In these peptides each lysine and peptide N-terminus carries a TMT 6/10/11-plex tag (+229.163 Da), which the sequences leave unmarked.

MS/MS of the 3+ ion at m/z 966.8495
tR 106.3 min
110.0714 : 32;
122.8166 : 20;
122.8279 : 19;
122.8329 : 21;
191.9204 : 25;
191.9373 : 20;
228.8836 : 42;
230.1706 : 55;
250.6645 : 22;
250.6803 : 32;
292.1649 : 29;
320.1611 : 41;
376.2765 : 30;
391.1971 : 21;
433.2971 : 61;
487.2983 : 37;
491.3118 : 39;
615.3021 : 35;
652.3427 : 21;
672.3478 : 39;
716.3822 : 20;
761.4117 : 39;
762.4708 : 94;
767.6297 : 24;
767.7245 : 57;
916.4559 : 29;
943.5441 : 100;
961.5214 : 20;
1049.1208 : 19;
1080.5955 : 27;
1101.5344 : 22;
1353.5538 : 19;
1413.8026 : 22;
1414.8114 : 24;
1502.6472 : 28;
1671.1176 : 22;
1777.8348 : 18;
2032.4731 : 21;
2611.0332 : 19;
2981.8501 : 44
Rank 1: NGDTVAEGQQLLTVYHPDVQQK (90%)
PTMs: only the fixed ones | Formula: C121[13C]8H206N32[15N]2O41 | Theoretical neutral mass: 2897.5289 Da | Error: -0.8 ppm | Matched intensity: 27% | Backbone bonds with an ion: 6 of 21 | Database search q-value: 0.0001 | Precursor neutral mass: 2897.527 Da | Order not fixed by the main ion series: N1-V5, A6-E7, G8-Q9, Q10-Y15, P17-Q21
Peak assignments:
mz,ion
376.2765,y1
943.5441,y6
1080.5955,y7
716.3822,b5
916.4559,b7
1101.5344,b9
487.2983,y2-NH3
110.0714,immonium H
230.1706,intact tag

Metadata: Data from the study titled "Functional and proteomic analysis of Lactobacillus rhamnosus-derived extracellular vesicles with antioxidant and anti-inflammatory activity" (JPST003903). This one is from Lacticaseibacillus rhamnosus. Conditions of this sample: strain: BS-Pro-8 (KCTC 15876BP); material: bacterial vesicles (extracellular vesicles and cell-derived vesicles, pooled); method: TMT 6-plex, nano-LC C18, Orbitrap Exploris 480; tmt channels: extracellular vesicles and cell-derived vesicles. Proteolysis was carried out with trypsin. Fragment ions were generated by HCD.